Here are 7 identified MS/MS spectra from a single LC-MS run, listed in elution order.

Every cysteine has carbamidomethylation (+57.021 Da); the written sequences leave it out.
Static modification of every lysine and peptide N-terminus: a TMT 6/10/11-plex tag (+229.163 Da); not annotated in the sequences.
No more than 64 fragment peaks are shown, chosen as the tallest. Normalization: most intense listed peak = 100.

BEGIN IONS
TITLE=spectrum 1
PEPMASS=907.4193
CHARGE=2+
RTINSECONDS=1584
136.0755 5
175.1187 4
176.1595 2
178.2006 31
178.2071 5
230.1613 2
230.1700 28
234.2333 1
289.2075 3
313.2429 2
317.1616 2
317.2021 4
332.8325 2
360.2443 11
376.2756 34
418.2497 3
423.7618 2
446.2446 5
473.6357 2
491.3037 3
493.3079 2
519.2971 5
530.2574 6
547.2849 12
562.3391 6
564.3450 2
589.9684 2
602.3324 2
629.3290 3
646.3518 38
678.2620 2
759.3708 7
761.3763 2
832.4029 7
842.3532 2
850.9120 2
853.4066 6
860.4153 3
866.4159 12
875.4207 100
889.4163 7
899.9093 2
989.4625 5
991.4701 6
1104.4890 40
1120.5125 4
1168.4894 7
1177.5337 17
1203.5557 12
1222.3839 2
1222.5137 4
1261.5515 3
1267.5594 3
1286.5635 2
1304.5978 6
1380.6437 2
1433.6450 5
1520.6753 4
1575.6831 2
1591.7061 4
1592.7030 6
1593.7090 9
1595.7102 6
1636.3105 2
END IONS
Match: SETM[Oxidation]ETEDVPTSSR (confidence 99%)
Molecular formula: C69[13C]4H121N18[15N]O32S | Precursor mass error: -0.5 ppm | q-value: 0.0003
Fragment annotation:
ion	m/z
y1	175.12
y6	646.35
y7	761.38
y9	991.47
y10	1120.51
b1	317.20
b2	446.24
b8	1168.49
b9	1267.56
y5-NH3	530.26
y6-NH3	629.33
y11-CH4SO	1203.56
y12-CH4SO	1304.60
y13-CH4SO	1433.65
b5-CH4SO	759.37
b6-CH4SO	860.42
b7-CH4SO	989.46
b8-CH4SO	1104.49
a1	289.21
a2	418.25
a3	519.30
p-CH4SO++	875.42
intact tag	230.17

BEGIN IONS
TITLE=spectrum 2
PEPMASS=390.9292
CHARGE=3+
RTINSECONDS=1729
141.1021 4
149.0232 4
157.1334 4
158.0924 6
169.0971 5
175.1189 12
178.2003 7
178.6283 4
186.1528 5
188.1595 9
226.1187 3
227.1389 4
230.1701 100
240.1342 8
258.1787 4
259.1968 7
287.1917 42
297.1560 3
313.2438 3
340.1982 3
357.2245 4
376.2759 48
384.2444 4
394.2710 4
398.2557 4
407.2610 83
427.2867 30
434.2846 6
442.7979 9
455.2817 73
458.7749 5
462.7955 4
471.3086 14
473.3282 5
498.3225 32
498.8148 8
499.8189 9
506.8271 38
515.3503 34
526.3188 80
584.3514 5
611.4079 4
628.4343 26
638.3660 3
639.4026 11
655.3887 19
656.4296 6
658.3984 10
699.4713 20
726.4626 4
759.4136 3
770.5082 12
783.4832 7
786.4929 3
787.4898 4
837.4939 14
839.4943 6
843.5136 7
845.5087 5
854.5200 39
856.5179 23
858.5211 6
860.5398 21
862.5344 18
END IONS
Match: GPAALRK (confidence 99%)
Molecular formula: C47[13C]8H97N13[15N]2O12 | Precursor mass error: +0.6 ppm | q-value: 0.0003
Fragment annotation:
ion	m/z
y1	376.28
y5++	394.27
y6++	442.80
b1	287.19
b2	384.24
b3	455.28
b4	526.32
b5	639.40
b6++	398.26
y2-NH3	515.35
y2-NH3++	258.18
y3-NH3	628.43
y4-NH3	699.47
y5-NH3	770.51
y6-NH3++	434.28
a1	259.20
a3	427.29
a4	498.32
a5	611.41
internal-PA-CO	141.10
internal-PA	169.10
internal-PAA	240.13
intact tag	230.17

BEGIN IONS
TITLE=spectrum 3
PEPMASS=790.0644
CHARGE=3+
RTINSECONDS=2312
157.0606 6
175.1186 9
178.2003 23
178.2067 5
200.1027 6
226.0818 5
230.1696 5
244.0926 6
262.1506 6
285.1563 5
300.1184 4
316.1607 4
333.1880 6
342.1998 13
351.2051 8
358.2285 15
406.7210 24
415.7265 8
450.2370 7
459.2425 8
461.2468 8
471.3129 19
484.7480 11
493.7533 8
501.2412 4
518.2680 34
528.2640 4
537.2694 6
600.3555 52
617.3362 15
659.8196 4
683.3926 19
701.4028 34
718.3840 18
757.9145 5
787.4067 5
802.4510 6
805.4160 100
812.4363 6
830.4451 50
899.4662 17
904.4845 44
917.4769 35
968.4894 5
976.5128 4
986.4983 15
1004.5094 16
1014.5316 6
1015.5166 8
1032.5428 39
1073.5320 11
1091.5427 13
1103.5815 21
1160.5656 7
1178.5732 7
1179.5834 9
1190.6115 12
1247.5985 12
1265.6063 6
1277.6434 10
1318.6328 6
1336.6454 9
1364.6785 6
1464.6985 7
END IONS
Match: GALETESSSSSAQVSTVGQASR (confidence 99%)
Molecular formula: C92[13C]4H163N28[15N]O40 | Precursor mass error: -0.1 ppm | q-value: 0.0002
Fragment annotation:
ion	m/z
y1	175.12
y2	262.15
y3	333.19
y4	461.25
y5	518.27
y6	617.34
y7	718.38
y8	805.42
y9	904.48
y10	1032.54
y11	1103.58
y12	1190.61
y13	1277.64
y14	1364.68
b2	358.23
b3	471.31
b4	600.36
b5	701.40
b6	830.45
b7	917.48
b8	1004.51
b9	1091.54
b10	1178.57
b11	1265.61
b12	1336.65
b13	1464.70
y3-NH3	316.16
y5-NH3	501.24
y8-H2O	787.41
y10-H2O	1014.53
y10-NH3	1015.52
b5-H2O	683.39
b6-H2O	812.44
b7-H2O	899.47
b8-H2O	986.50
b9-H2O	1073.53
b10-H2O	1160.57
b11-H2O	1247.60
b12-H2O	1318.63
a6	802.45
a8	976.51
internal-AQ	200.10
internal-VGQ	285.16
intact tag	230.17
b10 13C	1179.58

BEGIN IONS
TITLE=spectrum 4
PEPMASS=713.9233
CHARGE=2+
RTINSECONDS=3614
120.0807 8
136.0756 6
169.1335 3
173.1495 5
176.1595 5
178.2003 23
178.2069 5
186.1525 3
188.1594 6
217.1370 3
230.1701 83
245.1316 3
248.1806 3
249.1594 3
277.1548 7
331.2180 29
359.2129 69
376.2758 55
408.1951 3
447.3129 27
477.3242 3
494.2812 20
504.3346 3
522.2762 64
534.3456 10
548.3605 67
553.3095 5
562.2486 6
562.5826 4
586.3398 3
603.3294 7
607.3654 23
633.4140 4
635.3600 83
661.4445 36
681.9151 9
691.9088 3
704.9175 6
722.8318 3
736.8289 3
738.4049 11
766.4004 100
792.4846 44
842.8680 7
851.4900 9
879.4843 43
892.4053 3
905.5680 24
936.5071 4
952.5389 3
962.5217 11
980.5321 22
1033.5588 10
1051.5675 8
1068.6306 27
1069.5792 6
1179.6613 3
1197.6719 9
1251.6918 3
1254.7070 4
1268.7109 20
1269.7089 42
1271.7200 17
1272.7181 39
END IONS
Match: EYLMITAK (confidence 99%)
Molecular formula: C60[13C]8H113N11[15N]2O17S | Precursor mass error: +0.9 ppm | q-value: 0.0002
Fragment annotation:
ion	m/z
y1	376.28
y2	447.31
y3	548.36
y4	661.44
y5	792.48
y6	905.57
y7	1068.63
b1	359.21
b2	522.28
b3	635.36
b4	766.40
b5	879.48
b6	980.53
b7	1051.57
b6-H2O	962.52
b7-H2O	1033.56
a1	331.22
a2	494.28
a3	607.37
a4	738.40
a5	851.49
a6	952.54
p-H2O++	704.92
internal-LM-CO	217.14
internal-LM	245.13
internal-YL-CO	249.16
internal-YL	277.15
internal-YLM	408.20
Y immonium	136.08
intact tag	230.17

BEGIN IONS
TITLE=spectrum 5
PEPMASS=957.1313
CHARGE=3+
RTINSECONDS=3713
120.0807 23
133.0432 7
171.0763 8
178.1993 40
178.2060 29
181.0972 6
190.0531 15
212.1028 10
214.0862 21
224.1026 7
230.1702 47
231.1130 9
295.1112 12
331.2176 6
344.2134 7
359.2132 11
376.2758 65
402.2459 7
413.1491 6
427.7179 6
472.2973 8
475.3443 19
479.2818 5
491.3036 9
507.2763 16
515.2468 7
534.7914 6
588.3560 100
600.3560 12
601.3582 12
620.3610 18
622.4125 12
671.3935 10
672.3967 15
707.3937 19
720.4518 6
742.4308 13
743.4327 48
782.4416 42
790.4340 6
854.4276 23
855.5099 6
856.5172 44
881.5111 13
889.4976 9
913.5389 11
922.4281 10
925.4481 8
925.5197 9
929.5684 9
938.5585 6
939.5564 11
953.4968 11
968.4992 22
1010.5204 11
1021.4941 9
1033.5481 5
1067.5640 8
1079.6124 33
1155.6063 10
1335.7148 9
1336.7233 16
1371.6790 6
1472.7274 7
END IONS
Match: NYLSM[Oxidation]VGSCCTSANPTVCFVK (confidence 99%)
Molecular formula: C116[13C]8H199N29[15N]2O38S4 | Precursor mass error: +1.3 ppm | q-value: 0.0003
Fragment annotation:
ion	m/z
y1	376.28
y2	475.34
y3	622.41
y4	782.44
y5	881.51
y7	1079.61
b1	344.21
b2	507.28
b3	620.36
b4	707.39
b5	854.43
b6	953.50
b7	1010.52
b5-CH4SO	790.43
b6-CH4SO	889.50
b8-CH4SO	1033.55
a2	479.28
F immonium	120.08
C(cam) immonium	133.04
intact tag	230.17

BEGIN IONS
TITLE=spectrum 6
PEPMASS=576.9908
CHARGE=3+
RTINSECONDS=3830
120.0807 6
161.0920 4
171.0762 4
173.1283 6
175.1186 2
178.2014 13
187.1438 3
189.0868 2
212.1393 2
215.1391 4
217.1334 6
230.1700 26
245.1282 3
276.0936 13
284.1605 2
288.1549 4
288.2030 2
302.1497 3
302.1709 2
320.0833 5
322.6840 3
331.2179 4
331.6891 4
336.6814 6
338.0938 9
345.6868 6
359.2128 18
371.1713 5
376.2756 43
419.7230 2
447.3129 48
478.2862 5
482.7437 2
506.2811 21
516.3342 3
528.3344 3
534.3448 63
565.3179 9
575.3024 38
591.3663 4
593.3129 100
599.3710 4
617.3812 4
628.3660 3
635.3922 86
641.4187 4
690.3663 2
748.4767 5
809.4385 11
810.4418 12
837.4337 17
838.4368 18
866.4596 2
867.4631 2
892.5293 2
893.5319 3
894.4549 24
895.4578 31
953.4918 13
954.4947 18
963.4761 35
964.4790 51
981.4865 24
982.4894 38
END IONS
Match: EFSPFGSITSAK (confidence 99%)
Molecular formula: C74[13C]8H127N15[15N]2O23 | Precursor mass error: +0.3 ppm | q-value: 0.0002
Fragment annotation:
ion	m/z
y1	376.28
y2	447.31
y3	534.34
y4	635.39
y5	748.48
y7	892.53
b1	359.21
b2	506.28
b3	593.31
b4	690.37
b5	837.43
b6	894.45
b7	981.49
y3-H2O	516.33
y4-H2O	617.38
b3-H2O	575.30
b7-H2O	963.48
a1	331.22
a2	478.29
a3	565.32
a5	809.44
a6	866.46
a7	953.49
internal-TS-CO	161.09
internal-TS-H2O	171.08
internal-IT-CO	187.14
internal-TS	189.09
internal-IT	215.14
internal-PF-CO	217.13
internal-PF	245.13
internal-SIT-H2O	284.16
internal-PFG	302.15
internal-SIT	302.17
F immonium	120.08
intact tag	230.17
b5 13C	838.44

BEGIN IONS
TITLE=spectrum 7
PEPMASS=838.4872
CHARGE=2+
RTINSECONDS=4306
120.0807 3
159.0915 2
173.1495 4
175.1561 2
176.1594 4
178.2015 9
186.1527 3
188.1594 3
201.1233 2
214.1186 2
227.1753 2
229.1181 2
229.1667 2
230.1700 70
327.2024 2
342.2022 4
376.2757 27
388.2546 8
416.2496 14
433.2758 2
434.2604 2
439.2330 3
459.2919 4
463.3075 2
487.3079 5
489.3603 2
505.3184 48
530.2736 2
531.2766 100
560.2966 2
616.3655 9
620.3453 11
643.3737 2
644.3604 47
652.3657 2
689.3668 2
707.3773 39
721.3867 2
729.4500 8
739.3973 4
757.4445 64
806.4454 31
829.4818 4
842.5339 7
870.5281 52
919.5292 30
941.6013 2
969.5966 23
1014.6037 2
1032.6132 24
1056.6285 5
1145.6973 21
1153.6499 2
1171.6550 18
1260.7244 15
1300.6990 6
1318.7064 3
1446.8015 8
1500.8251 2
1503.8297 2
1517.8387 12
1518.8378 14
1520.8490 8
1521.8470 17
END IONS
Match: WDILLVSDEK (confidence 99%)
Molecular formula: C72[13C]8H128N14[15N]2O22 | Precursor mass error: +0.0 ppm | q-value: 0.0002
Fragment annotation:
ion	m/z
y1	376.28
y2	505.32
y3	620.35
y4	707.38
y5	806.45
y6	919.53
y7	1032.61
y8	1145.70
y9	1260.72
b1	416.25
b2	531.28
b3	644.36
b4	757.44
b5	870.53
b6	969.60
b7	1056.63
b8	1171.66
b9	1300.70
y2-H2O	487.31
y4-H2O	689.37
y7-H2O	1014.60
b8-H2O	1153.65
a1	388.25
a3	616.37
a4	729.45
a5	842.53
a6	941.60
p-H2O++	829.48
internal-DI-CO	201.12
internal-IL	227.18
internal-DI	229.12
internal-DIL	342.20
W immonium	159.09
intact tag	230.17

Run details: Derived from Mus musculus. Conditions of this sample: run type: fraction series; material: liver; genotype: Hlcs floxed; time: 24 h fasted; tmt mix: eGFP-injected control and iCre-injected Hlcs liver knockout; fraction: 10. The digesting enzyme was trypsin. Mass spectrometer: Orbitrap Fusion Lumos. Fragmentation method: HCD.